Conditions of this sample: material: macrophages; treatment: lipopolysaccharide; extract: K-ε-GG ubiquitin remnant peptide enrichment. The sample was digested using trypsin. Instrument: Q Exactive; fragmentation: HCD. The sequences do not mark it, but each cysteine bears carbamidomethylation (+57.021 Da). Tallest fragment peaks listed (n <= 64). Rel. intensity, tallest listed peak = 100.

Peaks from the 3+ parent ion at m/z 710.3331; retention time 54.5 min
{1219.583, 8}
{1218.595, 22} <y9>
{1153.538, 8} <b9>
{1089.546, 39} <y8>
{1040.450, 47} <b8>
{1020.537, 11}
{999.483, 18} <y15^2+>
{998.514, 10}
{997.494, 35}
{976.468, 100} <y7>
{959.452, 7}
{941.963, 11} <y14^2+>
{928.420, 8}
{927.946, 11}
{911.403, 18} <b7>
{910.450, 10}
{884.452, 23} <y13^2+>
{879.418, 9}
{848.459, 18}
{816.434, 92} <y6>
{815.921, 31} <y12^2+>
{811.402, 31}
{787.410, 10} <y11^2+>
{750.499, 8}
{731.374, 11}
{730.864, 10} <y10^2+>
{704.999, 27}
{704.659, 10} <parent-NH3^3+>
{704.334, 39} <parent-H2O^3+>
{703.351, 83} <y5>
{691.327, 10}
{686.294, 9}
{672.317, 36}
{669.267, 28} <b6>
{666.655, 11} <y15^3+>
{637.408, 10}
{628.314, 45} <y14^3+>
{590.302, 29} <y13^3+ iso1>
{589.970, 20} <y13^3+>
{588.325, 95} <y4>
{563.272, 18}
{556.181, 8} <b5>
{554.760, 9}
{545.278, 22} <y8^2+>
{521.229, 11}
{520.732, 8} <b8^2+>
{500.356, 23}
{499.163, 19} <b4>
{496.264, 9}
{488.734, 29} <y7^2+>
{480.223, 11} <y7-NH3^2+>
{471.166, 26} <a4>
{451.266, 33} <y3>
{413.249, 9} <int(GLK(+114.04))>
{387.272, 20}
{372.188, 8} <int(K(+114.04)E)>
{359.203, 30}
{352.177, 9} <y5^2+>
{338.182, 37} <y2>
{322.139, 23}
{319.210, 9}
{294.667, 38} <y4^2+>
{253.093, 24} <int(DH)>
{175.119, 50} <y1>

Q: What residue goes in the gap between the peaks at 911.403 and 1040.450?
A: The residue mass of glutamate (E) is 129.043, which matches the gap of 129.047.

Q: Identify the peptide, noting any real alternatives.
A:
  MDDHGLK(+114.04)EICLDHLYR: 99%